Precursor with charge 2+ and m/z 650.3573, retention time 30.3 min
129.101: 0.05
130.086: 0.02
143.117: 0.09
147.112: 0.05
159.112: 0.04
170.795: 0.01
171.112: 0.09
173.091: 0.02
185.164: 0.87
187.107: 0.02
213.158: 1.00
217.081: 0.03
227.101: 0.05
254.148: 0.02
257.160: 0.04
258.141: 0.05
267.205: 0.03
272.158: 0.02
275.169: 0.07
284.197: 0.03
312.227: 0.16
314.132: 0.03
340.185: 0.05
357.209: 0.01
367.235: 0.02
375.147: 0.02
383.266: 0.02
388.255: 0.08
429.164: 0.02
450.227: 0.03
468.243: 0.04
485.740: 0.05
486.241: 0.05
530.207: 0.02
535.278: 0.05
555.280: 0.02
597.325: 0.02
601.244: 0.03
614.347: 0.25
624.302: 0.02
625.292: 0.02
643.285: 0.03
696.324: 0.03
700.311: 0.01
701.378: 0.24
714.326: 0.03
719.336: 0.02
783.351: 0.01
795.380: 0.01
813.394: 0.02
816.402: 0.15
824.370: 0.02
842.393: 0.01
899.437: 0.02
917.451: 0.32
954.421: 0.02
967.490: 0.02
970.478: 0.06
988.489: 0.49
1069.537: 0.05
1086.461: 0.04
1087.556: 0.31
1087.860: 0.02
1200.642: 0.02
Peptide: VLVATDSPELQK, probability 0.99
Modified residues: none
Formula: C57H98N14O20
Precursor error: -6.3 ppm
Explained intensity: 90%
Cleavages seen: 10 of 11
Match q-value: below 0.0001
Observed mass: 1298.700 Da
Residues the ladder does not order: P8-E9
Fragment ions:
129.101: 0.05 (y(1)-H2O)
130.086: 0.02 (y(1)-NH3)
143.117: 0.09 (int VA-CO)
147.112: 0.05 (y(1))
159.112: 0.04 (unassigned)
170.795: 0.01 (unassigned)
171.112: 0.09 (int VA)
173.091: 0.02 (int AT)
185.164: 0.87 (a(2))
187.107: 0.02 (unassigned)
213.158: 1.00 (b(2))
217.081: 0.03 (int TD)
227.101: 0.05 (int PE)
254.148: 0.02 (int VAT-H2O)
257.160: 0.04 (y(2)-H2O)
258.141: 0.05 (y(2)-NH3)
267.205: 0.03 (unassigned)
272.158: 0.02 (int VAT)
275.169: 0.07 (y(2))
284.197: 0.03 (int LVA)
312.227: 0.16 (b(3))
314.132: 0.03 (int SPE)
340.185: 0.05 (int PEL)
357.209: 0.01 (unassigned)
367.235: 0.02 (unassigned)
375.147: 0.02 (int ATDS)
383.266: 0.02 (b(4))
388.255: 0.08 (y(3))
429.164: 0.02 (unassigned)
450.227: 0.03 (y(8)-H2O 2+)
468.243: 0.04 (int PELQ)
485.740: 0.05 (y(9)-H2O 2+)
486.241: 0.05 (y(9)-H2O 2+ 13C)
530.207: 0.02 (unassigned)
535.278: 0.05 (y(10)-H2O 2+)
555.280: 0.02 (unassigned)
597.325: 0.02 (y(5)-NH3)
601.244: 0.03 (unassigned)
614.347: 0.25 (y(5))
624.302: 0.02 (unassigned)
625.292: 0.02 (unassigned)
643.285: 0.03 (unassigned)
696.324: 0.03 (unassigned)
700.311: 0.01 (unassigned)
701.378: 0.24 (y(6))
714.326: 0.03 (unassigned)
719.336: 0.02 (unassigned)
783.351: 0.01 (unassigned)
795.380: 0.01 (unassigned)
813.394: 0.02 (unassigned)
816.402: 0.15 (y(7))
824.370: 0.02 (unassigned)
842.393: 0.01 (unassigned)
899.437: 0.02 (y(8)-H2O)
917.451: 0.32 (y(8))
954.421: 0.02 (unassigned)
967.490: 0.02 (unassigned)
970.478: 0.06 (y(9)-H2O)
988.489: 0.49 (y(9))
1069.537: 0.05 (y(10)-H2O)
1086.461: 0.04 (unassigned)
1087.556: 0.31 (y(10))
1087.860: 0.02 (unassigned)
1200.642: 0.02 (y(11))

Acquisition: The protease used was trypsin. The instrument in this experiment was Orbitrap Exploris 480; ions were fragmented by HCD.